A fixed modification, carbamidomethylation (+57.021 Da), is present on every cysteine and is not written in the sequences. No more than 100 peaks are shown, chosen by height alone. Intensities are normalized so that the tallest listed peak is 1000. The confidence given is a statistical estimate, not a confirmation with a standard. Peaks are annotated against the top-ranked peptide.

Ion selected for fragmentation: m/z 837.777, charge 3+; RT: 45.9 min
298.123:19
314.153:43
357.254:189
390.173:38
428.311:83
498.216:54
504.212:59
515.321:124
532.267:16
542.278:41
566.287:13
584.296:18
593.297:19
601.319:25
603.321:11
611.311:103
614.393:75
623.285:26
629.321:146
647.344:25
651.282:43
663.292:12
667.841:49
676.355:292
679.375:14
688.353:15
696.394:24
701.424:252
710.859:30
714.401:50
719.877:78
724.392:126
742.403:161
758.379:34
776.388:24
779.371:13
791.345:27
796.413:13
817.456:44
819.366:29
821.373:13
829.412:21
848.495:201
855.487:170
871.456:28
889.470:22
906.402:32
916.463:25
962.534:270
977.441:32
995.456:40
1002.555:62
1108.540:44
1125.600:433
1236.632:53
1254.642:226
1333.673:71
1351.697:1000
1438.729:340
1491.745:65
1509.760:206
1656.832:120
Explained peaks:
  357.254 y3
  504.212 int PEYN
  515.321 y5
  542.278 b5
  601.319 a6
  611.311 b6-H2O
  614.393 y6
  629.321 b6
  651.282 int PEYNF
  667.841 y12-NH3++
  676.355 y12++
  701.424 y7
  710.859 y13-H2O++
  719.877 y13++
  724.392 b7-H2O
  742.403 b7
  848.495 y8
  855.487 b8
  962.534 y9
  1002.555 b9
  1125.600 y10
  1236.632 y11-H2O
  1254.642 y11
  1333.673 y12-H2O
  1351.697 y12
  1438.729 y13
  1491.745 y14-H2O
  1509.760 y14
  1656.832 y15
Top hit: ILEADSILFASPEYNFSVSAPLK - 99%
Calculated mass: 2510.2945 Da
Intensity explained: 84%
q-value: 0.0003
Precursor neutral mass: 2510.309 Da
Order not shown by the fragments: I1-D5, S19-A20, P21-K23

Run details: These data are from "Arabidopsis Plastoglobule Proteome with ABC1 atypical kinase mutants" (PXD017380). Source species: Arabidopsis thaliana. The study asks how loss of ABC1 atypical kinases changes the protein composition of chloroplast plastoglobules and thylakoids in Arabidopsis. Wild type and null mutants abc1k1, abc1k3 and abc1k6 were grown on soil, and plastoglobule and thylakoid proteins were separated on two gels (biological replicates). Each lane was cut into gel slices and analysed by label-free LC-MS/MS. Protein digestion was performed with trypsin. Acquisition was done on Q Exactive.